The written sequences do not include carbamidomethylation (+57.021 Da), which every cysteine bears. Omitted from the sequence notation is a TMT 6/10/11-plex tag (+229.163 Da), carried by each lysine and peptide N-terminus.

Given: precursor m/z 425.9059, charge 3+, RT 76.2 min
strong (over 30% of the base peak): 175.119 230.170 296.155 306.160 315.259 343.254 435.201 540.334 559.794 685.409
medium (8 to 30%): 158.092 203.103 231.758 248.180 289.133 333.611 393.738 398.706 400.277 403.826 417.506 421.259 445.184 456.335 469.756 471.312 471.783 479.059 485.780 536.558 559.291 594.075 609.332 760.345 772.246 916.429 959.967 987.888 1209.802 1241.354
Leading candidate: IINDREMR
Confidence: firm
Formula: C50[13C]4H95N16[15N]O16S; Explained intensity: 62%; Cleavages seen: 6 of 7; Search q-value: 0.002; Observed mass: 1274.696 Da; Order taken from the database: N3-D4
Annotation:
| m/z | ion |
|---|---|
| 158.092 | y(1)-NH3 |
| 175.119 | y(1) |
| 230.170 | cleaved tag |
| 289.133 | y(2)-NH3 |
| 296.155 | y(4)++ |
| 306.160 | y(2) |
| 315.259 | a(1) |
| 343.254 | b(1) |
| 421.259 | b(5)++ |
| 435.201 | y(3) |
| 456.335 | b(2) |
| 485.780 | b(6)++ |
| 685.409 | b(4) |
| 916.429 | y(7)-NH3 |

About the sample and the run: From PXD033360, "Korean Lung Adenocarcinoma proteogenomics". Sample: Homo sapiens. Experimental condition: material: lung tissue; clinical group: never-smoker lung adenocarcinoma without EGFR or ALK alteration; extract: tryptic peptides, high-pH reversed-phase fraction, global proteome; fraction: 12. Digest: trypsin. Run on Q Exactive, fragmented with HCD.